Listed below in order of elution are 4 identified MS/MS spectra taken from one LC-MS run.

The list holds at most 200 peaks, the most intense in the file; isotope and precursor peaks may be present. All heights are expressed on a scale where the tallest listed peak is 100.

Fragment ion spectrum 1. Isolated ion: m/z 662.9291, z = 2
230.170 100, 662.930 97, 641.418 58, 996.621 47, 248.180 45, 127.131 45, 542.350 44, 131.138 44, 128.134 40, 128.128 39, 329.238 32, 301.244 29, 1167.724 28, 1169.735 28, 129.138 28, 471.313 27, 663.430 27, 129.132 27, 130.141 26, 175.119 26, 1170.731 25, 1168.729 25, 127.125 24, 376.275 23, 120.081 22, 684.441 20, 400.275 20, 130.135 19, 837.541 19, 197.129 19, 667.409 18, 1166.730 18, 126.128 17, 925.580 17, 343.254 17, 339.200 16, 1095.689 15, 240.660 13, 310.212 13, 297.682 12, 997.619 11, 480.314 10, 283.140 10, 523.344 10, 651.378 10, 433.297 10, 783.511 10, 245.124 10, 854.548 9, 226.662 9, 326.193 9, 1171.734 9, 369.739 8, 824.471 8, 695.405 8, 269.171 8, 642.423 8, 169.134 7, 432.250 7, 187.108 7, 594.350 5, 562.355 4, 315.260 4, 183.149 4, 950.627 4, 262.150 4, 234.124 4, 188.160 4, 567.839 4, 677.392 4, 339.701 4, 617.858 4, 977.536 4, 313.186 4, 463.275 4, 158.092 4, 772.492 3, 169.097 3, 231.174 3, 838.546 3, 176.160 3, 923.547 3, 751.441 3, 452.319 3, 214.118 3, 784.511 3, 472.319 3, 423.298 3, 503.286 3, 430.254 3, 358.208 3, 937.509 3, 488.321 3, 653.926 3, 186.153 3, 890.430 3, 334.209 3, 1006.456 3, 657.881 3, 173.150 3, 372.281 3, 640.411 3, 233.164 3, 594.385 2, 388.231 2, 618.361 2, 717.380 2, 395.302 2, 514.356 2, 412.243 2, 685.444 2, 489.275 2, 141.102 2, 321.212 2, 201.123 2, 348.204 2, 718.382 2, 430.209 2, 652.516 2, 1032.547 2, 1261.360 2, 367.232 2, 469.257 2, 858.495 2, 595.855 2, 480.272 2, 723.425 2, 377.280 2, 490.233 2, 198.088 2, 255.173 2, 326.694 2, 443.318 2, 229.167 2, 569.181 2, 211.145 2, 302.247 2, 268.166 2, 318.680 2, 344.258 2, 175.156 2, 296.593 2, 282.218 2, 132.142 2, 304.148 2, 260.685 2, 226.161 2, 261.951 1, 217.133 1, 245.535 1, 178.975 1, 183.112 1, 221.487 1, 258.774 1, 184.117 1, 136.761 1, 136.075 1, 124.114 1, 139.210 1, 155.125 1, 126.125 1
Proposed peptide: (+229.16)-VAAAVPVIISR
Confidence: 99%
Modifications: a TMT 6/10/11-plex tag on the N-terminus
Protein match: Dr1-associated corepressor (DRAP1, Q14919)
Species: Homo sapiens
What each peak is: 175.119 is y1 +R | 262.150 is y2 +S | 488.321 is y4 +II | 684.441 is y6 +PV | 783.511 is y7 +V | 854.548 is y8 +A | 925.580 is y9 +A | 996.621 is y10 +A | 329.238 is b1 +(+229.16)-V | 400.275 is b2 +A | 471.313 is b3 +A | 542.350 is b4 +A | 641.418 is b5 +V | 837.541 is b7 +PV | 950.627 is b8 +I | 158.092 is y1-NH3 | 245.124 is y2-NH3 | 358.208 is y3-NH3 | 667.409 is y6-NH3 | 334.209 is y6-NH3^2 | 301.244 is a1 | 372.281 is a2 | 443.318 is a3 | 514.356 is a4 | 653.926 is precursor-H2O^2 | 662.930 is precursor^2 | 214.118 is internal AAA | 268.166 is internal AVP | 310.212 is internal PVI | 313.186 is internal AAAV | 339.200 is internal AAVP | 367.232 is internal AVPV | 423.298 is internal PVII | 230.170 is tag ion | 126.125 is tag reporter | 126.128 is tag reporter | 127.125 is tag reporter | 127.131 is tag reporter | 128.128 is tag reporter | 128.134 is tag reporter | 129.132 is tag reporter | 129.138 is tag reporter | 130.135 is tag reporter | 130.141 is tag reporter | 131.138 is tag reporter | 132.142 is tag reporter+i | 231.174 is tag ion+i | 302.247 is a1+i | 472.319 is b3+i | 642.423 is b5+i | 663.430 is precursor^2+i | 685.444 is y6+i | 784.511 is y7+i | 838.546 is b7+i | 997.619 is y10+i

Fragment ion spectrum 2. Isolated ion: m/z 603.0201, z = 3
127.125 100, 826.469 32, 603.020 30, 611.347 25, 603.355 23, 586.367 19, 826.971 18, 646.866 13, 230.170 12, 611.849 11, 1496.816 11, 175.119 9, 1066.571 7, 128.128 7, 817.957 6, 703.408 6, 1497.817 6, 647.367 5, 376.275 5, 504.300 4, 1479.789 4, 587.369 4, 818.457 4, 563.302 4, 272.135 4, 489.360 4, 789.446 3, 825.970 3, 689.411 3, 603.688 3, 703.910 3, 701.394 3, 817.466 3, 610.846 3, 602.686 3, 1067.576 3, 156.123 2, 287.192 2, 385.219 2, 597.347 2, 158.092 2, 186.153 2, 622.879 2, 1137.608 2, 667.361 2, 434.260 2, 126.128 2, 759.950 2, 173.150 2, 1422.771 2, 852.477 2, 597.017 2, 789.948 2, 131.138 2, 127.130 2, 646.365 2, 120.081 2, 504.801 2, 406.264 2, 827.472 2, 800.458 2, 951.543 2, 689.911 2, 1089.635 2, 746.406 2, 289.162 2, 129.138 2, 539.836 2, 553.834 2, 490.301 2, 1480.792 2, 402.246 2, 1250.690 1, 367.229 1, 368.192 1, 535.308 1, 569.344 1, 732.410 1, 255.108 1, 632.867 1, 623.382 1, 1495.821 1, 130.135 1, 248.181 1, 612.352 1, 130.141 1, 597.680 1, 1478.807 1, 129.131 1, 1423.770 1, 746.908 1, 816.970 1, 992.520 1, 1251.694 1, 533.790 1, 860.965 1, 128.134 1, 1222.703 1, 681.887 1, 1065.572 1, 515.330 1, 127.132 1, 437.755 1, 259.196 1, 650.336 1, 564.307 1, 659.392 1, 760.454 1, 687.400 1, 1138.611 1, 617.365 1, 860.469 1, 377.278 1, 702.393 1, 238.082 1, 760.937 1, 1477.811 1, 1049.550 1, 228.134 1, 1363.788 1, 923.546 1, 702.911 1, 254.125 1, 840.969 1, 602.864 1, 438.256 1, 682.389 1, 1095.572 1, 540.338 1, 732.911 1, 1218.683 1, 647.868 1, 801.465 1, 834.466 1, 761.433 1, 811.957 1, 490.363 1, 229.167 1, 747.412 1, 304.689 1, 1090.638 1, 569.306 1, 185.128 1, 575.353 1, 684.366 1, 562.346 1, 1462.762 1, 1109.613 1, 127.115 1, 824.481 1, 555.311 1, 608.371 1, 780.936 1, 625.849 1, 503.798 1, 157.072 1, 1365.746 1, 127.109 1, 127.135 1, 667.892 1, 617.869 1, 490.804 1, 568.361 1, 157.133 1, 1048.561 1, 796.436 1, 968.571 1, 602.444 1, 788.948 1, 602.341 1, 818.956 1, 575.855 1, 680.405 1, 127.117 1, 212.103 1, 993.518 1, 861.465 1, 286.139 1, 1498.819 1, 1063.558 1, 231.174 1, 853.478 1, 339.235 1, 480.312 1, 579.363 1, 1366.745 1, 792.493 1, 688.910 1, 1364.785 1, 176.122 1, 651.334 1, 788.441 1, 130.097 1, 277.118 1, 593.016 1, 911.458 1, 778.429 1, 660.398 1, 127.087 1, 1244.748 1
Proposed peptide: (+229.16)-GFESK(+229.16)VDAILNR
Confidence: 99%
Modifications: a TMT 6/10/11-plex tag on the N-terminus and a TMT 6/10/11-plex tag on K5
Protein match: Collagen alpha-3(VI) chain (COL6A3, P12111)
Species: Homo sapiens
What each peak is: 175.119 is y1 +R | 289.162 is y2 +N | 402.246 is y3 +L | 515.330 is y4 +I | 586.367 is y5 +A | 701.394 is y6 +D | 800.458 is y7 +V | 579.363 is y8^2 +K(+229.16) | 1244.748 is y9 +S | 622.879 is y9^2 | 687.400 is y10^2 +E | 760.937 is y11^2 +F | 287.192 is b1 +(+229.16)-G | 434.260 is b2 +F | 563.302 is b3 +E | 650.336 is b4 +S | 504.300 is b5^2 +K(+229.16) | 553.834 is b6^2 +V | 611.347 is b7^2 +D | 646.866 is b8^2 +A | 703.408 is b9^2 +I | 759.950 is b10^2 +L | 816.970 is b11^2 +N | 158.092 is y1-NH3 | 272.135 is y2-NH3 | 385.219 is y3-NH3 | 569.344 is y5-NH3 | 684.366 is y6-NH3 | 1089.635 is b6-NH3 | 259.196 is a1 | 406.264 is a2 | 535.308 is a3 | 597.017 is precursor-H2O^3 | 597.347 is precursor-NH3^3 | 603.020 is precursor^3 | 157.133 is internal AI-CO | 185.128 is internal AI | 228.134 is internal LN | 277.118 is internal FE | 286.139 is internal VDA | 659.392 is internal SK(+229.16)VD | 120.081 is Imm-F | 230.170 is tag ion | 126.128 is tag reporter | 127.125 is tag reporter | 127.130 is tag reporter | 127.132 is tag reporter | 127.135 is tag reporter | 128.128 is tag reporter | 128.134 is tag reporter | 129.131 is tag reporter | 129.138 is tag reporter | 130.135 is tag reporter | 130.141 is tag reporter | 131.138 is tag reporter | 176.122 is y1+i | 231.174 is tag ion+i | 504.801 is b5^2+i | 564.307 is b3+i | 587.369 is y5+i | 597.680 is precursor-NH3^3+i | 603.355 is precursor^3+i | 603.688 is precursor^3+2i | 611.849 is b7^2+i | 612.352 is b7^2+2i | 623.382 is y9^2+i | 647.367 is b8^2+i | 647.868 is b8^2+2i | 651.334 is b4+i | 660.398 is internal SK(+229.16)VD+i | 702.393 is y6+i | 703.910 is b9^2+i | 760.454 is b10^2+i | 761.433 is y11^2+i | 801.465 is y7+i | 1090.638 is b6-NH3+i

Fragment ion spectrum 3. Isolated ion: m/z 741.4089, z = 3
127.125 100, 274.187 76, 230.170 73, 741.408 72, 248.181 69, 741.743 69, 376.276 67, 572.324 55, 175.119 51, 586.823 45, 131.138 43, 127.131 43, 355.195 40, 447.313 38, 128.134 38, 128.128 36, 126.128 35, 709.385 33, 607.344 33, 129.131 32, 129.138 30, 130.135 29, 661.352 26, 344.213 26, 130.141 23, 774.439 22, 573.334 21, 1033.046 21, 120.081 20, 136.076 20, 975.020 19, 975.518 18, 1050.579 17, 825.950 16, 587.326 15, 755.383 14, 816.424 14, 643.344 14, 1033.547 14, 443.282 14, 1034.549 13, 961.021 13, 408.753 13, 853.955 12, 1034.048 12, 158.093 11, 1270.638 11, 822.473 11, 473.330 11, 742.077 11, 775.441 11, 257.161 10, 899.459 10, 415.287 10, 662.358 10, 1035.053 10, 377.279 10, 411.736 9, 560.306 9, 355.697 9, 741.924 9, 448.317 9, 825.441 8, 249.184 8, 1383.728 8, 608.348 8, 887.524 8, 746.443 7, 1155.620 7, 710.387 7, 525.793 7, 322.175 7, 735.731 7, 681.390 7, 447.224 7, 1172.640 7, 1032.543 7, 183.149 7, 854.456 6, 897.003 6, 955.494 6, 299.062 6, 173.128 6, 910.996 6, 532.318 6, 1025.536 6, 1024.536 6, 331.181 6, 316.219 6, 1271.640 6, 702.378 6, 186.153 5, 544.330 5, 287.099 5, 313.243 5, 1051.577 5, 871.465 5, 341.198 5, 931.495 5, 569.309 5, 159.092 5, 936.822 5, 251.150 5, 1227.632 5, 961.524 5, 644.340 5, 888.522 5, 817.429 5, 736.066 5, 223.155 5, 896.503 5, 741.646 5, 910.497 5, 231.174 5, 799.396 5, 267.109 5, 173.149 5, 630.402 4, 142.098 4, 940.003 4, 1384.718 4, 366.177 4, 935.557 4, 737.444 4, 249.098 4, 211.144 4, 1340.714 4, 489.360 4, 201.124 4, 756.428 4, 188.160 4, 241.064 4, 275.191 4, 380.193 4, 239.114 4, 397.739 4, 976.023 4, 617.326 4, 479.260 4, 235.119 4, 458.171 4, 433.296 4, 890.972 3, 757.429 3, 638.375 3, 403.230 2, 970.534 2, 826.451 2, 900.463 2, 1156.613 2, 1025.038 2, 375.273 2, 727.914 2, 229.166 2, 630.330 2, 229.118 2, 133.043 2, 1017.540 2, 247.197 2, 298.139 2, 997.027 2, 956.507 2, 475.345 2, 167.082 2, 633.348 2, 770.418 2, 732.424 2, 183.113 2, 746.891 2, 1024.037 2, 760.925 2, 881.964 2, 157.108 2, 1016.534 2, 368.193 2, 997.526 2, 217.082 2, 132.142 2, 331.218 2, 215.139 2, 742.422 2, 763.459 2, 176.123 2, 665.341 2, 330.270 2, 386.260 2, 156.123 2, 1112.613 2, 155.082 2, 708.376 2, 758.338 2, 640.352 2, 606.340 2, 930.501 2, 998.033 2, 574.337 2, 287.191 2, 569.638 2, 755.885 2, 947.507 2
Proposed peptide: (+229.16)-NVEHIIDSLRNEGIEVR
Confidence: 99%
Modifications: a TMT 6/10/11-plex tag on the N-terminus
Protein match: NAD kinase 2, mitochondrial (NADK2, Q4G0N4)
Species: Homo sapiens
What each peak is: 175.119 is y1 +R | 274.187 is y2 +V | 403.230 is y3 +E | 702.378 is y6 +EGI | 816.424 is y7 +N | 1172.640 is y10 +SLR | 586.823 is y10^2 | 644.340 is y11^2 +D | 825.950 is y14^2 +HII | 940.003 is y16^2 +VE | 344.213 is b1 +(+229.16)-N | 443.282 is b2 +V | 572.324 is b3 +E | 709.385 is b4 +H | 355.195 is b4^2 | 822.473 is b5 +I | 411.736 is b5^2 | 935.557 is b6 +I | 1050.579 is b7 +D | 525.793 is b7^2 | 569.309 is b8^2 +S | 760.925 is b11^2 +LRN | 825.441 is b12^2 +E | 853.955 is b13^2 +G | 910.497 is b14^2 +I | 975.020 is b15^2 +E | 157.108 is y1-H2O | 158.093 is y1-NH3 | 257.161 is y2-NH3 | 799.396 is y7-NH3 | 955.494 is y8-NH3 | 1155.620 is y10-NH3 | 1270.638 is y11-NH3 | 1383.728 is y12-NH3 | 881.964 is y15-NH3^2 | 931.495 is y16-NH3^2 | 560.306 is b8-H2O^2 | 316.219 is a1 | 415.287 is a2 | 544.330 is a3 | 681.390 is a4 | 735.731 is precursor-NH3^3 | 741.408 is precursor^3 | 173.128 is internal SL-CO | 183.113 is internal SL-H2O | 201.124 is internal SL | 223.155 is internal HI-CO | 229.118 is internal VE | 239.114 is internal EH-CO | 249.098 is internal EH-H2O | 251.150 is internal HI | 267.109 is internal EH | 366.177 is internal VEH | 380.193 is internal EHI | 479.260 is internal VEHI | 230.170 is tag ion | 126.128 is tag reporter | 127.125 is tag reporter | 127.131 is tag reporter | 128.128 is tag reporter | 128.134 is tag reporter | 129.131 is tag reporter | 129.138 is tag reporter | 130.135 is tag reporter | 130.141 is tag reporter | 131.138 is tag reporter | 132.142 is tag reporter+i | 176.123 is y1+i | 231.174 is tag ion+i | 275.191 is y2+i | 355.697 is b4^2+i | 587.326 is y10^2+i | 710.387 is b4+i | 736.066 is precursor-NH3^3+i | 741.743 is precursor^3+i | 742.077 is precursor^3+2i | 817.429 is y7+i | 826.451 is y14^2+i | 854.456 is b13^2+i | 910.996 is b14^2+i | 975.518 is b15^2+i | 976.023 is b15^2+2i | 1051.577 is b7+i | 1271.640 is y11-NH3+i

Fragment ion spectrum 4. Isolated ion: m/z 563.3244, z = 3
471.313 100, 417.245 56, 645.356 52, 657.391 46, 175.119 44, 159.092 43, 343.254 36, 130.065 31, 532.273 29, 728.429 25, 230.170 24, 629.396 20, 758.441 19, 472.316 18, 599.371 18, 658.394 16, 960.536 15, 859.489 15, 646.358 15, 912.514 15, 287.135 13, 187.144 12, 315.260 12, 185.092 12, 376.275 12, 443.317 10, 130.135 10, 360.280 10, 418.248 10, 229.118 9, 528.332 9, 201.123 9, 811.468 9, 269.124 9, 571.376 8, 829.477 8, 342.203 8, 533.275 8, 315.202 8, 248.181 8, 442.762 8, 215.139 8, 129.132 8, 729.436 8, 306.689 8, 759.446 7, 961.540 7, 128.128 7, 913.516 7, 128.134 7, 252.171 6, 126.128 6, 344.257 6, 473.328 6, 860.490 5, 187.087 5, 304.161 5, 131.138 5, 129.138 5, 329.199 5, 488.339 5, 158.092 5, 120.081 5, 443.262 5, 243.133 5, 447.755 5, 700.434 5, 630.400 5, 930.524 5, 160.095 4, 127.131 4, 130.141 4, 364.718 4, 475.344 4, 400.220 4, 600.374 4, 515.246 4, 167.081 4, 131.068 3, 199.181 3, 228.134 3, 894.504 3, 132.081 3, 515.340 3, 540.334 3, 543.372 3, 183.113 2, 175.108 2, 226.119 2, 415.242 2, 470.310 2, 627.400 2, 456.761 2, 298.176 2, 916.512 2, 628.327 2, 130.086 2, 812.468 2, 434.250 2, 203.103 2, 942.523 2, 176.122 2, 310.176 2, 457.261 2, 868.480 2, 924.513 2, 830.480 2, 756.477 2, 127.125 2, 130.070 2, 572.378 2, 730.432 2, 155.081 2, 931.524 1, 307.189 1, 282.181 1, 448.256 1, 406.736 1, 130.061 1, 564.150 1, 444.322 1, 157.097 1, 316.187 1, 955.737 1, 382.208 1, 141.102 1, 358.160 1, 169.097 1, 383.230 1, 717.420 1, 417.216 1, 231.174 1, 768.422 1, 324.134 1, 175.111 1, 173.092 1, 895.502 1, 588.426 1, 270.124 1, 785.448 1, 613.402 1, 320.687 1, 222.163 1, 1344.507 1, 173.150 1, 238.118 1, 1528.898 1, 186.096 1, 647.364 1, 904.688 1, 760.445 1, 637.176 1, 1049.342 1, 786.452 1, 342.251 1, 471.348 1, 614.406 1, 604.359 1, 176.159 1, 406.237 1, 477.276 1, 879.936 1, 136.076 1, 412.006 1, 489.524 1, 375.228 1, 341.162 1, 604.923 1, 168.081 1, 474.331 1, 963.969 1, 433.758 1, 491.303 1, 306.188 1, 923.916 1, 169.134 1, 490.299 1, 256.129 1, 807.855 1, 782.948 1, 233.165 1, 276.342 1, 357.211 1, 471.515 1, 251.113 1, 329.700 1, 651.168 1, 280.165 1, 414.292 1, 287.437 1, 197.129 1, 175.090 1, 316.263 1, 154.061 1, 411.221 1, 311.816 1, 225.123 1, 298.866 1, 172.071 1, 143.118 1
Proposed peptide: (+229.16)-LQWATTILDIER
Confidence: 99%
Modifications: a TMT 6/10/11-plex tag on the N-terminus
Protein match: Transient receptor potential cation channel subfamily V member 4 (TRPV4, Q9HBA0)
Species: Homo sapiens
What each peak is: 175.119 is y1 +R | 304.161 is y2 +E | 417.245 is y3 +I | 532.273 is y4 +D | 645.356 is y5 +L | 758.441 is y6 +I | 859.489 is y7 +T | 960.536 is y8 +T | 343.254 is b1 +(+229.16)-L | 471.313 is b2 +Q | 657.391 is b3 +W | 728.429 is b4 +A | 829.477 is b5 +T | 930.524 is b6 +T | 158.092 is y1-NH3 | 287.135 is y2-NH3 | 400.220 is y3-NH3 | 515.246 is y4-NH3 | 628.327 is y5-NH3 | 942.523 is y8-H2O | 811.468 is b5-H2O | 912.514 is b6-H2O | 315.260 is a1 | 443.317 is a2 | 629.396 is a3 | 700.434 is a4 | 155.081 is internal AT-H2O | 173.092 is internal AT | 175.108 is internal TT-CO | 185.092 is internal TT-H2O | 187.144 is internal TI-CO | 197.129 is internal TI-H2O | 201.123 is internal LD-CO | 203.103 is internal TT | 215.139 is internal TI | 225.123 is internal IE-H2O | 229.118 is internal LD | 243.133 is internal IE | 298.176 is internal TTI-H2O | 316.187 is internal TTI | 342.203 is internal ILD | 358.160 is internal DIE | 159.092 is Imm-W | 230.170 is tag ion | 126.128 is tag reporter | 127.125 is tag reporter | 127.131 is tag reporter | 128.128 is tag reporter | 128.134 is tag reporter | 129.132 is tag reporter | 129.138 is tag reporter | 130.135 is tag reporter | 130.141 is tag reporter | 131.138 is tag reporter | 160.095 is Imm-W+i | 176.122 is y1+i | 186.096 is internal TT-H2O+i | 231.174 is tag ion+i | 316.263 is a1+i | 344.257 is b1+i | 418.248 is y3+i | 444.322 is a2+i | 472.316 is b2+i | 533.275 is y4+i | 630.400 is a3+i | 646.358 is y5+i | 647.364 is y5+2i | 658.394 is b3+i | 729.436 is b4+i | 730.432 is b4+2i | 759.446 is y6+i | 760.445 is y6+2i | 812.468 is b5-H2O+i | 830.480 is b5+i | 860.490 is y7+i | 913.516 is b6-H2O+i | 931.524 is b6+i | 961.540 is y8+i

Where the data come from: The material is from Homo sapiens. Recorded for this sample: material: lung tissue; clinical group: never-smoker lung adenocarcinoma without EGFR or ALK alteration; extract: tryptic peptides, high-pH reversed-phase fraction, global proteome; fraction: 19. Enzymatic digestion was performed using trypsin. Instrument and fragmentation method: Q Exactive, HCD.